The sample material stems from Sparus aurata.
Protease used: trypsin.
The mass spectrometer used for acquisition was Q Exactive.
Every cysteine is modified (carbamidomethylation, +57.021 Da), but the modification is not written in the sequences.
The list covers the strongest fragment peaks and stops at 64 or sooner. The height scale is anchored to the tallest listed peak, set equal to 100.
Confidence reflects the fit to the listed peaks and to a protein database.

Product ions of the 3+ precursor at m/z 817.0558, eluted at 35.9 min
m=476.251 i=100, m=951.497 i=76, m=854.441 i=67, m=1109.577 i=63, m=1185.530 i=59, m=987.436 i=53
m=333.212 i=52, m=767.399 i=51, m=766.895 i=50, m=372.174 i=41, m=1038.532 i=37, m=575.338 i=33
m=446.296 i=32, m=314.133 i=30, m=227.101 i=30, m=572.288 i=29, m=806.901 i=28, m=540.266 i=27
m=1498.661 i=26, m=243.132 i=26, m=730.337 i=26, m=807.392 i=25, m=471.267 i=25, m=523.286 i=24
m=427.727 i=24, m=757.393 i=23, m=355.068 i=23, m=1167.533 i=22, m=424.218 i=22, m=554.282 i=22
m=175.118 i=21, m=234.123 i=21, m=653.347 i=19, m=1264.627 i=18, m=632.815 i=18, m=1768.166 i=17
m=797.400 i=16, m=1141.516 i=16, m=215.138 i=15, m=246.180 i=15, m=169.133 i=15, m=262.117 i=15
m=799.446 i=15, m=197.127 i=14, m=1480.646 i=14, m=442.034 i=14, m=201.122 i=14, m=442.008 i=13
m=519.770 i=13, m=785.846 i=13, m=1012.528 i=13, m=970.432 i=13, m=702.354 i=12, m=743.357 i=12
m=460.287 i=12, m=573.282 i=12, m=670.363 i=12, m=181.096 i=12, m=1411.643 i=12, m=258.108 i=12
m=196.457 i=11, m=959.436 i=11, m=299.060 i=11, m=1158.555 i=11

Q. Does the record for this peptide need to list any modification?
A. No.

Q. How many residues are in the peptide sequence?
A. The peptide is 22 residues long.

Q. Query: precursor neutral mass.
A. Evaluating 3 × (m/z − 1.00728) gives 2448.146 Da.

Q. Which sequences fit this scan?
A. ELSREDQEPTPESPPSAQPQAR (0.99)

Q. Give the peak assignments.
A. y1 175.118; int(LS) 201.122; a2 215.138; int(EP) 227.101; b2 243.132; int(QE) 258.108; int(PES) 314.133; y8(2+) 427.727; y4 471.267; y9(2+) 476.251; y10(2+) 519.770; y12(2+) 632.815; y6 670.363; b6 730.337; y7 757.393; y8 854.441; y9 951.497; a8 959.436; b8 987.436; y10 1038.532; b10-H2O 1167.533; b10 1185.530; y12 1264.627; b12 1411.643; b13-H2O 1480.646; b13 1498.661

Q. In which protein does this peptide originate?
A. Tyrosine-protein phosphatase non-receptor type (ptpn2b, A0A671TQ98), residues 291 to 312.

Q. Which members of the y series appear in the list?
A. y1, y4, y6, y7, y8, y9, y10 and y12.

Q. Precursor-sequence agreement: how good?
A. Compared with the calculated m/z (817.0578), the error amounts to -2.5 ppm.

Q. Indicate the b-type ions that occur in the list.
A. b2, b6, b8, b10, b12 and b13.